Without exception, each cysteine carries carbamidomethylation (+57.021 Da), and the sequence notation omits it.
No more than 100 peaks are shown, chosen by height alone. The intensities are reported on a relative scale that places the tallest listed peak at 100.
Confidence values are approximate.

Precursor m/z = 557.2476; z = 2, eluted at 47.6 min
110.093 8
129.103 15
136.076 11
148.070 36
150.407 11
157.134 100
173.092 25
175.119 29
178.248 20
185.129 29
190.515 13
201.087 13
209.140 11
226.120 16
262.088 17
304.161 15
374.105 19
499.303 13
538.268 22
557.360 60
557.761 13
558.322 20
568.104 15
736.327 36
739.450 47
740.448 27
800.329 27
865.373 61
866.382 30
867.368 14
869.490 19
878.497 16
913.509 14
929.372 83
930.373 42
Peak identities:
y(1): 175.119
y(2): 304.161
y(4): 538.268
y(6): 800.329
y(7): 929.372
b(2): 185.129
y(6)-CH4SO: 736.327
y(7)-CH4SO: 865.373
a(2): 157.134
int. AE-CO: 173.092
int. AE: 201.087
Imm-Y: 136.076
y(7)-CH4SO iso1: 866.382
y(7) iso1: 930.373
Matches:
* AIEDM(+15.99)YAER | 99%
Modified residues: oxidation on M5
Monoisotopic mass: 1112.4808 Da
Matched intensity: 55%
Protein match: adenosine deaminase (adah-1, H2KYI5)

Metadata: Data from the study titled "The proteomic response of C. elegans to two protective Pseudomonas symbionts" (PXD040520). The sample was taken from Caenorhabditis elegans. Experimental condition: material: whole body; genotype: wild type; treatment: Escherichia coli OP50 (control); time: 12 h post L4 (young adult); medium: peptone-free medium plates. Digested with trypsin. Tandem mass spectra were obtained on Orbitrap Fusion Lumos by means of HCD fragmentation.